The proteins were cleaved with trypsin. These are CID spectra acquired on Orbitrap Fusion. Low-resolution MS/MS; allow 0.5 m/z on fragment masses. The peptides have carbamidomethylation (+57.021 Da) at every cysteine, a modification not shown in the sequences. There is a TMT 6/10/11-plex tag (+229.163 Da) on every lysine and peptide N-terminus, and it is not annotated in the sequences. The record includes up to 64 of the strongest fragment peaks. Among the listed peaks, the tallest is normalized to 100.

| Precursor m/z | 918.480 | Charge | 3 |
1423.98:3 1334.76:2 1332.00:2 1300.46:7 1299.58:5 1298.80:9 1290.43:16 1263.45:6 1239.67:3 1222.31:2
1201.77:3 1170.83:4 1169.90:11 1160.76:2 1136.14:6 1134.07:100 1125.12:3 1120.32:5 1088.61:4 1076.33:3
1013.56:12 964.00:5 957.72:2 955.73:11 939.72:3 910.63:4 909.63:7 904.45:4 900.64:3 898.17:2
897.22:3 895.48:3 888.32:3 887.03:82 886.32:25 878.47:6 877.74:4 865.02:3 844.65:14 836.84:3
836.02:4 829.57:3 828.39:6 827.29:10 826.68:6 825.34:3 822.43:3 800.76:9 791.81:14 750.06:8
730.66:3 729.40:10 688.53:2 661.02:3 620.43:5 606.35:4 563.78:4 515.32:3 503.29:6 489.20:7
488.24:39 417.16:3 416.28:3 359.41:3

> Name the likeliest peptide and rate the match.
#1 WVVDDLMLQQAQLRPQDSPER	very high, 99%

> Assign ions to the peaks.
416.28,b1
488.24,y4
489.20,y4 isotope
515.32,b2
729.40,b4 or b10²⁺
844.65,b5
955.73,y16²⁺
957.72,b6
1088.61,b7
1120.32,y19²⁺
1134.07,b17²⁺
1169.90,y20²⁺
1201.77,b8
1290.43,b20²⁺

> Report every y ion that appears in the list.
y4, y16, y19 and y20.

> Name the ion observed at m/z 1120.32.
The peak at m/z 1120.32 belongs to y19²⁺, i.e. the last 19 residues (VDDLMLQQAQLRPQDSPER), charge 2+.

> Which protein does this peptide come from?
Uncharacterized protein (PAPYR_1760, A0ABQ8USZ1), residues 487 to 507.

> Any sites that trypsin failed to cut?
No site was missed.